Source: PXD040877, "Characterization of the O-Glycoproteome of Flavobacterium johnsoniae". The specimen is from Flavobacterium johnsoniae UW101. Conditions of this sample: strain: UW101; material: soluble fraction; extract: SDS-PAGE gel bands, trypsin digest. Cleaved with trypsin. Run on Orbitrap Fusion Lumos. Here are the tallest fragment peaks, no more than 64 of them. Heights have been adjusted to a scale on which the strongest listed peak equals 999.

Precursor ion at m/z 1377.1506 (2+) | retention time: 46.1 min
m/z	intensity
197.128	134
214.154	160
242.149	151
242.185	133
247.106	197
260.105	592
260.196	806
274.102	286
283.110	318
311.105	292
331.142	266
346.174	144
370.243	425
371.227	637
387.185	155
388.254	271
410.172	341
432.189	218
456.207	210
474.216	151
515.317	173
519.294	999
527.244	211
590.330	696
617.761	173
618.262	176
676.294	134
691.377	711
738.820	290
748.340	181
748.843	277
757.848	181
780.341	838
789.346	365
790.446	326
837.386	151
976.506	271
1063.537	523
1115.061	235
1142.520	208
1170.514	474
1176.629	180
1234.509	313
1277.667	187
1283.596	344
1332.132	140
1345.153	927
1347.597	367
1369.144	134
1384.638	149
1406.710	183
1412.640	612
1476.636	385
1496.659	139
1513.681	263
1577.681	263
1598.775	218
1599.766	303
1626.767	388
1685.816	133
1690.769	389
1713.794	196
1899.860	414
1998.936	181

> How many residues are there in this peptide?
Length: 23 residues.

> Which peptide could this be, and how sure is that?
{"M[Oxidation]YVDYFRNEIETISGEVTAMQIK": "99%"}

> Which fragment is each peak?
214.15 internal-QI-CO, 242.15 internal-QI, 242.19 y2-H2O, 247.11 b2-CH4SO, 260.11 internal-MQ, 260.20 y2, 274.10 internal-SGE, 283.11 a2, 311.11 b2, 331.14 internal-AMQ, 346.17 b3-CH4SO, 370.24 y3-H2O, 371.23 y3-NH3, 387.19 internal-ISGE, 388.25 y3, 410.17 b3, 432.19 internal-TAMQ, 519.29 y4, 590.33 y5, 691.38 y6, 738.82 b11(2+), 780.34 b12-H2O(2+), 789.35 b12(2+), 790.45 y7, 976.51 y9, 1063.54 y10, 1115.06 y19(2+), 1170.51 b9-CH4SO, 1176.63 y11, 1234.51 b9, 1277.67 y12, 1283.60 b10-CH4SO, 1345.15 precursor-CH4SO(2+), 1347.60 b10, 1406.71 y13, 1412.64 b11-CH4SO, 1476.64 b11, 1513.68 b12-CH4SO, 1577.68 b12, 1626.77 b13-CH4SO, 1690.77 b13, 1713.79 b14-CH4SO, 1899.86 b16-CH4SO, 1998.94 b17-CH4SO

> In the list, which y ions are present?
y2, y3, y4, y5, y6, y7, y9, y10, y11, y12, y13 and y19.